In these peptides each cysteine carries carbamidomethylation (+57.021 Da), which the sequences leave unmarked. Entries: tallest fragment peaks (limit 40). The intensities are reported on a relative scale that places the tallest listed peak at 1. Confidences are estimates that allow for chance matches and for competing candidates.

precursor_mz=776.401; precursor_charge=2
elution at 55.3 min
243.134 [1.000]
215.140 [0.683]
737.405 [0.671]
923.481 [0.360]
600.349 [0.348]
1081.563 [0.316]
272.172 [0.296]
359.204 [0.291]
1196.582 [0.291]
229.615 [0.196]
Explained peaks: 215.140 is a2; 243.134 is b2; 272.172 is y2; 359.204 is y3; 600.349 is y5; 737.405 is y6; 923.481 is y7; 1081.563 is y9; 1196.582 is y10
Best candidate: LELDGTWHQISPR
P(correct): 0.99
Next best: none
Mods: none; Chemical formula: C69H106N20O21; Calculated monoisotopic mass: 1550.7841 Da; Matched intensity: 96%; Bond coverage: 8 of 12; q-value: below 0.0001; Observed mass: 1550.787 Da; Residues whose order the peaks leave open: L1-E2, G5-T6, Q9-I10, P12-R13

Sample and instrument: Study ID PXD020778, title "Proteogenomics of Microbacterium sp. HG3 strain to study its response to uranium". Sample origin: Microbacterium sp. Protease used: trypsin. Spectrometer: Q Exactive HF.